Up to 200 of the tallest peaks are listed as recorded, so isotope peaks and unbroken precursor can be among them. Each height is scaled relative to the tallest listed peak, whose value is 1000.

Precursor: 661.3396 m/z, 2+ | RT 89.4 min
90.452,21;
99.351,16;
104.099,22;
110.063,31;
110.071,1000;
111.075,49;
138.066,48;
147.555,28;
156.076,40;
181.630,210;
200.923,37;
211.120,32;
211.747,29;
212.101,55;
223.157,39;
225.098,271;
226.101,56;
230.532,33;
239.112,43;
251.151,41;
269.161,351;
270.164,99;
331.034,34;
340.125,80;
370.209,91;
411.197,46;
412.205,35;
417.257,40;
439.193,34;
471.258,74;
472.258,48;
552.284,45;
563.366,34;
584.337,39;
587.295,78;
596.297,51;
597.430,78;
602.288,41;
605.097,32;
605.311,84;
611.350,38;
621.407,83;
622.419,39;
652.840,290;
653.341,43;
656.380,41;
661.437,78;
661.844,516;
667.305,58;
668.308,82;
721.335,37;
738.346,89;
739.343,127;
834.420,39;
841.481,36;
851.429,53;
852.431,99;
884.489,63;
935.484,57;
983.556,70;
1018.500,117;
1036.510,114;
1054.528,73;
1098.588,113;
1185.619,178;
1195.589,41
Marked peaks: y2 = 269.161 | y3 = 370.209 | y4 = 471.258 | y5 = 584.337 | b2 = 225.098 | b3 = 340.125 | b4 = 439.193 | b5 = 552.284 | b6 = 667.305 | b7 = 738.346 | b8 = 851.429 | y2-H2O = 251.151 | a4 = 411.197 | int TH-CO = 211.120 | int TH = 239.112 | H immonium = 110.071 | H immonium iso1 = 111.075 | b2 iso1 = 226.101 | y2 iso1 = 270.164 | y4 iso1 = 472.258
Top hit: HSDVLDAITTHL
Posterior probability: 99%
Also possible: none
Bonds covered: 9 of 11
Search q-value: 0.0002
Order taken from the database: H1-S2, H11-L12

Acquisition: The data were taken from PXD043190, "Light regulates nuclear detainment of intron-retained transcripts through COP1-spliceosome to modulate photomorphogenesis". The sample originates from Arabidopsis thaliana. Sample conditions: genotype: DCS2 overexpression (YFP tag); treatment: immunoprecipitation bait DCS2 (YFP tag). Digestion of the proteins employed trypsin. Data were collected with HCD fragmentation on Orbitrap Fusion.